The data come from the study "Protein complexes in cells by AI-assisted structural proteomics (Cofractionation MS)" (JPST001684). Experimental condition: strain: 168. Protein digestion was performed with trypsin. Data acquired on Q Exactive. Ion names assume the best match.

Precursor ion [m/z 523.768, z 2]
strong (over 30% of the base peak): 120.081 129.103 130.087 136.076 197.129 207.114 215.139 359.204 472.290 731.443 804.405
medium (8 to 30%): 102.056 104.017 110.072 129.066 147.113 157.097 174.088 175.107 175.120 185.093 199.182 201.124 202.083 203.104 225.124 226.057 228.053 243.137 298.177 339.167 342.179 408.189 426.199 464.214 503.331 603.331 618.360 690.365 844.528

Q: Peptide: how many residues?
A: Length: 9 residues.

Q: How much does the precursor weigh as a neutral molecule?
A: It comes to 1045.521 Da, via (m/z − 1.00728) × 2.

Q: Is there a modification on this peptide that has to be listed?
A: Modifications to report: none.

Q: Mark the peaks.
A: 175.120 y1 +R, 359.204 y3 +PS, 472.290 y4 +L, 603.331 y5 +M, 690.365 y6 +S, 804.405 y7 +N, 243.137 b2 +EI, 342.179 y3-NH3, 225.124 b2-H2O, 339.167 b3-H2O, 426.199 b4-H2O, 102.056 a1, 215.139 a2, 157.097 int PS-CO, 174.088 int NS-CO, 185.093 int PS, 202.083 int NS, 298.177 int LPS

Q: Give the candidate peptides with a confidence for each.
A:
1) EINSMLPSR | 99%

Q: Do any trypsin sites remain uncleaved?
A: None.

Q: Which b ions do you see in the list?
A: b2.

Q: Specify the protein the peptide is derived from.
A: Alpha-acetolactate decarboxylase (alsD, Q04777), residues 116 to 124.